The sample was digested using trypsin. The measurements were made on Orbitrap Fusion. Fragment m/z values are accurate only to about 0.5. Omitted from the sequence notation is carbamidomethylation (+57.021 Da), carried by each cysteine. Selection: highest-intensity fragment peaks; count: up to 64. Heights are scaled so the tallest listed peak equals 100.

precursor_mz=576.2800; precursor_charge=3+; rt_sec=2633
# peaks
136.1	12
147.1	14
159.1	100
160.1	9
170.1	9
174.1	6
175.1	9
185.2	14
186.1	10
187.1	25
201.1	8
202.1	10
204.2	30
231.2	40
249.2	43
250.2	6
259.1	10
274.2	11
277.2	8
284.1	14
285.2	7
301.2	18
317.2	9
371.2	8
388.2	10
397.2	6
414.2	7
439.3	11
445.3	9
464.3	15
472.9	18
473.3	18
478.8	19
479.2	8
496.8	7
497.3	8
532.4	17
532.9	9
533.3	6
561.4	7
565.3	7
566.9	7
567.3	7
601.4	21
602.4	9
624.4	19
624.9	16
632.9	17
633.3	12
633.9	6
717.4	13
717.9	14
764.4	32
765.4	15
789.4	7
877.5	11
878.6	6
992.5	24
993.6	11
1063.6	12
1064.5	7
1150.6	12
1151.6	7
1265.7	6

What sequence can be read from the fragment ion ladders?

A precursor at m/z 576.2800 with charge 3+ means a neutral mass of 1725.818 Da.

y ions: C-terminus first, starting mass water plus a proton (19.018):
y1 147.1: +128.1 = K/Q
y2 204.2: +57.1 = G
y3 317.2: +113.0 = L/I
y4 464.3: +147.1 = F
y5 601.4: +137.1 = H
y6 764.4: +163.0 = Y
y7 877.5: +113.1 = L/I
y8 992.5: +115.0 = D
y9 1063.6: +71.1 = A
y10 1150.6: +87.0 = S
The gap from the last y ion to the whole peptide (MH+) is 576.2, which corresponds to an unassigned stretch

What the steps support is <576.2>SADLYHFLG(K/Q); they leave the rest open. I and L are not distinguished.

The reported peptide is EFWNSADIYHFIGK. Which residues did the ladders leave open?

- EFWN: calculated 576.233, observed 576.2
Its calculated mass is 1725.815 Da, and the precursor gives 1725.818.

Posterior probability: 99%
Explained peaks: 147.1 = y1 +K, 204.2 = y2 +G, 317.2 = y3 +I, 464.3 = y4 +F, 601.4 = y5 +H, 301.2 = y5(2+), 764.4 = y6 +Y, 877.5 = y7 +I, 439.3 = y7(2+), 992.5 = y8 +D, 496.8 = y8(2+), 1063.6 = y9 +A, 532.4 = y9(2+), 1150.6 = y10 +S, 277.2 = b2 +EF, 187.1 = y2-NH3, 566.9 = y10-H2O(2+), 259.1 = b2-H2O, 445.3 = b3-H2O, 473.3 = b8-H2O(2+), 249.2 = a2, 136.1 = Y immonium, 159.1 = W immonium, 602.4 = y5 iso1, 765.4 = y6 iso1, 878.6 = y7 iso1, 993.6 = y8 iso1, 1064.5 = y9 iso1, 1151.6 = y10 iso1